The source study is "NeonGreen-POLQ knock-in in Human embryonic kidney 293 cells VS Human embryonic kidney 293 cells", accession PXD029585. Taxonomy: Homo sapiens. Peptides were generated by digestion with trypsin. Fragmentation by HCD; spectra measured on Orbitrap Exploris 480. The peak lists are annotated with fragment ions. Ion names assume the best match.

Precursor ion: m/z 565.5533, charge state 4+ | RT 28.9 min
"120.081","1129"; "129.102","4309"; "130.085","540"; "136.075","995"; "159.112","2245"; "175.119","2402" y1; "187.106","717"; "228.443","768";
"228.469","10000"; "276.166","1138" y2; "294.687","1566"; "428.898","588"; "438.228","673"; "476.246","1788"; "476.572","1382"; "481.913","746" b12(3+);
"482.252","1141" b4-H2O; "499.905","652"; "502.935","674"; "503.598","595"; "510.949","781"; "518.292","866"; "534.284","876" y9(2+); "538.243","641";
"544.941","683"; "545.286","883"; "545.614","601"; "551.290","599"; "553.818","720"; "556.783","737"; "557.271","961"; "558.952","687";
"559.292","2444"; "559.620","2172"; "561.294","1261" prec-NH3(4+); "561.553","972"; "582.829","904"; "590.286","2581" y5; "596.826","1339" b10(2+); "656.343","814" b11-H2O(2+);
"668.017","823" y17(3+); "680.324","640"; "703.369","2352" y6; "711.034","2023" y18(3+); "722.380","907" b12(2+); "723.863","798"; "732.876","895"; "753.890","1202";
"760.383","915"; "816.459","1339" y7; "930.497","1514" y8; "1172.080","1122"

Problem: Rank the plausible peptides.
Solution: KEELRQTVAHHNLLGQETR - 99%

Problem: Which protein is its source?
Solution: Cytoplasmic dynein 2 intermediate chain 1 (DYNC2I1, Q8WVS4), residues 131 to 149.